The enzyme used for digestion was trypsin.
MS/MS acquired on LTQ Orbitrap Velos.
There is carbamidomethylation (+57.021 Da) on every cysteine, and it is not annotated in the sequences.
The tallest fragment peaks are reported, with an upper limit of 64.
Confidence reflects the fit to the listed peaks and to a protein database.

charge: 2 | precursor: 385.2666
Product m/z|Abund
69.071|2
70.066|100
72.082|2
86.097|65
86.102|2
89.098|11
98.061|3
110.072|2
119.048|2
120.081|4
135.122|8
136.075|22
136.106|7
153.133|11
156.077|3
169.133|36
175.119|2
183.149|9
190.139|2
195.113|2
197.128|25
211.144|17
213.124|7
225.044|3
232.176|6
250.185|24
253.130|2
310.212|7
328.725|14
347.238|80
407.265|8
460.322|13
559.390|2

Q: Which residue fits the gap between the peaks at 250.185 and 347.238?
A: The two peaks differ by 97.053; this matches proline (P), residue mass 97.053.

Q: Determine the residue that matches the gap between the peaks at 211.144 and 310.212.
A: They sit 99.068 apart, and that matches valine (V) (residue mass 99.068).

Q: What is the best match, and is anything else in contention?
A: LPVLPPK(+6)
Confidence: 99%

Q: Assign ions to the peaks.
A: y1 153.133 | y2 250.185 | y3 347.238 | y4 460.322 | y5 559.390 | y6 2+ 328.725 | b2 211.144 | b3 310.212 | y1-H2O 135.122 | y1-NH3 136.106 | y2-H2O 232.176 | a2 183.149 | int(PV-CO) 169.133 | int(PP) 195.113 | int(PV) 197.128 | int(PVLP) 407.265 | Imm-P 70.066 | Imm-V 72.082 | Imm-L/I 86.097

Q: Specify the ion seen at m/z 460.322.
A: The ion y4 accounts for m/z 460.322: the last 4 residues (LPPK), charge 1+.

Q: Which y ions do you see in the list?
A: y1, y2, y3, y4, y5 and y6.

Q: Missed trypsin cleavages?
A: It has none.